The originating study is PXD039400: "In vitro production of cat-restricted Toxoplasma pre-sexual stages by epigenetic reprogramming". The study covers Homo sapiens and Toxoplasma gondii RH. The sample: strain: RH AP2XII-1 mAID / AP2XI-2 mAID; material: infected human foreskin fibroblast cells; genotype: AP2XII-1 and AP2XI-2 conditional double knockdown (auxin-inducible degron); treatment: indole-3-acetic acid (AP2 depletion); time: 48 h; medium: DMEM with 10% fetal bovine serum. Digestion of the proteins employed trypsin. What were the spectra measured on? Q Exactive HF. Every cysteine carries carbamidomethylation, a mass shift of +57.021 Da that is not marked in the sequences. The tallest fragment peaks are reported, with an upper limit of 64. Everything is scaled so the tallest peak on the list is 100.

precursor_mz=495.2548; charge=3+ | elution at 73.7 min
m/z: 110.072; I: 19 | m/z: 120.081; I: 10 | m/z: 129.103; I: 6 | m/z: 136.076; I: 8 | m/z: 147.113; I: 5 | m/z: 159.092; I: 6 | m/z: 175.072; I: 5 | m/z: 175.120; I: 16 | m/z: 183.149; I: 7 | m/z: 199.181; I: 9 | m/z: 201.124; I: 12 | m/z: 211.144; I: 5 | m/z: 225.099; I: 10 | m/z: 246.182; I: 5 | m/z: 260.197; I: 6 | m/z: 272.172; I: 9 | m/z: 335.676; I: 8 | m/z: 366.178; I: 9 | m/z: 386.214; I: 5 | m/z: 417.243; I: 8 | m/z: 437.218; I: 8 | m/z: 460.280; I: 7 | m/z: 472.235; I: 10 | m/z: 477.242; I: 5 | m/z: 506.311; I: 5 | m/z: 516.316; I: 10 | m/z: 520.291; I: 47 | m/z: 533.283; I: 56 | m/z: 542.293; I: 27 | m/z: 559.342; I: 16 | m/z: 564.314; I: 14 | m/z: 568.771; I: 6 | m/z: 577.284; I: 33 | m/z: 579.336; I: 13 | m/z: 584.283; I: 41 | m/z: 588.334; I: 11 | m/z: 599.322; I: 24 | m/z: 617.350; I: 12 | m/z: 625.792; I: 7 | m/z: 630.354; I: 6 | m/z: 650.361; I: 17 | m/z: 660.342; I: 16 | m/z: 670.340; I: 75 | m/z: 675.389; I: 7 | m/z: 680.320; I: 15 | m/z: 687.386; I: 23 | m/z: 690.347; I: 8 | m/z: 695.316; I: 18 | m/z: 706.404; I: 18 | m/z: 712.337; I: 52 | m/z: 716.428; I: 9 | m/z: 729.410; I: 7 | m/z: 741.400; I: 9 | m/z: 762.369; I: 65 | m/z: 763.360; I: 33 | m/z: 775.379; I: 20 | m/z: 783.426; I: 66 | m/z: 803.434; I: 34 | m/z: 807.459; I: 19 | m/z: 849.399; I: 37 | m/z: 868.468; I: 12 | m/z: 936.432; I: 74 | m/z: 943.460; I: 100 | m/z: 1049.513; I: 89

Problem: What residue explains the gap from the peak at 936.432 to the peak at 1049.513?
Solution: With a residue mass of 113.084, leucine or isoleucine (L/I) matches the gap of 113.081.

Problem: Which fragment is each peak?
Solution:
110.07 → imm H
120.08 → imm F
175.12 → y1+
225.10 → b2+
437.22 → y3+
584.28 → y4+
617.35 → b6-H2O+
695.32 → y5-NH3+
712.34 → y5+
849.40 → y6+
936.43 → y7+
1049.51 → y8+

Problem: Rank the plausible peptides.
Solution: HSPILSHQFFDR
Est. probability: 99%
Apparently also in the isolation window: DSNNLCLHFNPR (3+), giving y2+ 272.17, y3+ 386.21, y4+ 533.28, y5+ 670.34, y6+ 783.43, y7+ 943.46